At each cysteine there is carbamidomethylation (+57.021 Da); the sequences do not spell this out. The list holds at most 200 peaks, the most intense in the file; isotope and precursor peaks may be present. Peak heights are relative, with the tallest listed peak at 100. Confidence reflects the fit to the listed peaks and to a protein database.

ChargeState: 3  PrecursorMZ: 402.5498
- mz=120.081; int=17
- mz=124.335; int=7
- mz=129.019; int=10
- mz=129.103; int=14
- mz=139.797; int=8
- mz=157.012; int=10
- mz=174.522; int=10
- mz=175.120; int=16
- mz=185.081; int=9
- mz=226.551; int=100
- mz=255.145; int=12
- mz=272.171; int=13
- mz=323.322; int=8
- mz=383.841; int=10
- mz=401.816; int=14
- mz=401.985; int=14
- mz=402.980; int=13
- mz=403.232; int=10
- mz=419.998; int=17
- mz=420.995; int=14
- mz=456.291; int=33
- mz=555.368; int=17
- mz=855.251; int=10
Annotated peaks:
456.291 → y4
555.368 → y5
120.081 → immonium F
175.120 → y1
272.171 → y2
255.145 → y2-17
Candidates:
  KEDFMVALPR	0.90
Theoretical neutral mass: 1204.6274 Da | Precursor error: +0.1 ppm | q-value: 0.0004 | Protein: arginine--tRNA ligase (FOMPIDRAFT_1119011, S8FVF7) | Location: 71-80 | Measured neutral mass: 1204.628 Da | Stretches of unproven order: K1-M5, A7-L8

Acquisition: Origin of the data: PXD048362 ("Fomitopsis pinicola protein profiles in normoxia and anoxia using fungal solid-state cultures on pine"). Sample from Fomitopsis pinicola. The digesting enzyme was trypsin. Mass spectrometer: Orbitrap Exploris 480.